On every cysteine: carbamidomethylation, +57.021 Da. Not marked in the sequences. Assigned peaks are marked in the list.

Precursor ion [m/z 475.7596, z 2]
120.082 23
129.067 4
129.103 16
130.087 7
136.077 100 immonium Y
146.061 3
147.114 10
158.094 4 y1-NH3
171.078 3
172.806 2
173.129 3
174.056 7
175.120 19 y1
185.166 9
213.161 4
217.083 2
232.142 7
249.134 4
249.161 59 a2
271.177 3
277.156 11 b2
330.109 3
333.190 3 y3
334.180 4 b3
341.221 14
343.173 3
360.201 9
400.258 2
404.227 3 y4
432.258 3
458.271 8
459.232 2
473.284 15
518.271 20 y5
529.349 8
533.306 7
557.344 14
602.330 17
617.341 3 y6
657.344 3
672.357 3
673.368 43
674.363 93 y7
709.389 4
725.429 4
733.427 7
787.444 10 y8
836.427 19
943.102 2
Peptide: YLGVNASAR
ID confidence: almost certain
Not ruled out: none
Modified residues: none
Chemical formula: C41H67N13O13
Theoretical neutral mass: 949.4981 Da
Intensity explained: 53%
Bonds covered: 7 of 8
Protein match: Cysteine desulfurase 1, chloroplastic (NFS2, Q93WX6)
Protein's organism: Arabidopsis thaliana
Precursor neutral mass: 949.505 Da
Order not fixed by the main ion series: S7-A8

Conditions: The sample under study is from Arabidopsis thaliana. Sample conditions: strain: Col-0; genotype: wild type; material: seedlings (cotyledons); treatment: lincomycin; time: 6 days after sowing; extract: soluble protein fraction. Digest: trypsin. Spectrometer: Q Exactive.